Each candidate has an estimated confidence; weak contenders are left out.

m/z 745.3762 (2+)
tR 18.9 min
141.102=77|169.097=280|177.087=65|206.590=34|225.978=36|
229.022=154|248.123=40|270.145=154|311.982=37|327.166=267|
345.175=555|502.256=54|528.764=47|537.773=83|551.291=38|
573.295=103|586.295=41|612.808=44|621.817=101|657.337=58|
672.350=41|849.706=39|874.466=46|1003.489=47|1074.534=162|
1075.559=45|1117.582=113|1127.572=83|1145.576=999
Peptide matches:
  KKGEGTTTAEAAPATG (good)
Mass error: -2.8 ppm | Intensity explained: 88% | Species: Homo sapiens
Fragment matches:
ion	m/z
y2 +TG	177.09
y3 +A	248.12
y4 +P	345.18
b9	874.47
b10 +E	1003.49
b10++	502.26
b11 +A	1074.53
b11++	537.77
b12 +A	1145.58
b12++	573.30
b13++ +P	621.82
b14++ +A	657.34
y4-H2O	327.17
b11-H2O++	528.76
b12-H2O	1127.57
b13-H2O++	612.81
a12	1117.58
internal AP-CO	141.10
internal AP	169.10
internal PAT	270.15

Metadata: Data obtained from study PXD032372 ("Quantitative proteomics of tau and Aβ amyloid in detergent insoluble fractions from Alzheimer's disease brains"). Material from Homo sapiens was analysed. Sample conditions: material: frontal cortex; clinical group: Alzheimer's disease. The proteins had been digested by Lys-N. Recorded with HCD fragmentation (instrument: Orbitrap Eclipse).